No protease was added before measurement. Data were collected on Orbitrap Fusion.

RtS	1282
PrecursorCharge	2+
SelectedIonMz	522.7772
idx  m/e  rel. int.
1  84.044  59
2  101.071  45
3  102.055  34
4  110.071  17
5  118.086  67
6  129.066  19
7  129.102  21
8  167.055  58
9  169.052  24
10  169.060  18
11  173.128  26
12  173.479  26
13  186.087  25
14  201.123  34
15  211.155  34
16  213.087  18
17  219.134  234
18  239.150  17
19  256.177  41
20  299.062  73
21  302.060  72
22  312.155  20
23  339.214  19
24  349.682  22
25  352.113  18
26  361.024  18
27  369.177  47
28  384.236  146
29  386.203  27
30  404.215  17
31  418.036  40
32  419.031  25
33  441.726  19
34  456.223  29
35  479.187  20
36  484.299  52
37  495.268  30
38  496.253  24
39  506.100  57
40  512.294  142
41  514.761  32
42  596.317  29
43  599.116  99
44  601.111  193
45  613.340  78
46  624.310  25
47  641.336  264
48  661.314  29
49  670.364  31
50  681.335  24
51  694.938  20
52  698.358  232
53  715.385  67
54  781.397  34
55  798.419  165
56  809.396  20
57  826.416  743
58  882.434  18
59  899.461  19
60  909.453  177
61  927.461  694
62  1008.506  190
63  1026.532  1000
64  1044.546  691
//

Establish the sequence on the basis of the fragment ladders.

Given a precursor m/z of 522.7772 and a charge of 2+, the neutral mass equals 1043.540 Da.

With water plus a proton (19.018) as the starting point, the y ladder from the C-terminus reads:
y1 118.086: +99.068 = V
y2 219.134: +101.048 = T
y4 404.215: +185.081 = a mass that would fit A + N, or G + Q
y6 661.314: +257.099 = a mass that would fit A + W, or E + Q
End of the y ladder to MH+: 383.23 = unidentified residues

b ladder from the N-terminus, baseline proton = 1.007:
b2 256.177: +255.170 = a mass that would fit R + V
b3 384.236: +128.059 = Q
b4 512.294: +128.058 = Q
b5 641.336: +129.042 = E
b6 698.358: +57.022 = G
b7 826.416: +128.058 = Q
b8 927.461: +101.045 = T
MH+ - H2O - last b ion: 99.08 = V

So far the sequence reads <gap 255.170>QQEGQTV, with masses in place of the unread parts.

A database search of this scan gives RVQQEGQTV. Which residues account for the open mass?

RV weighs 255.170, for the gap of 255.170.
Calculated mass 1043.536 Da; observed 1043.540 Da.

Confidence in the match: very strong
Peak annotations:
- 84.044: immonium E-H2O
- 101.071: immonium Q
- 102.055: immonium E
- 118.086: y1
- 186.087: int GQ
- 201.123: y2-H2O
- 219.134: y2
- 239.150: b2-NH3
- 256.177: b2
- 349.682: b6^2
- 384.236: b3
- 386.203: y4-H2O
- 404.215: y4
- 484.299: a4
- 495.268: b4-NH3
- 512.294: b4
- 613.340: a5
- 624.310: b5-NH3
- 641.336: b5
- 661.314: y6
- 670.364: a6
- 681.335: b6-NH3
- 698.358: b6
- 798.419: a7
- 809.396: b7-NH3
- 826.416: b7
- 909.453: b8-H2O
- 927.461: b8
- 1044.546: prec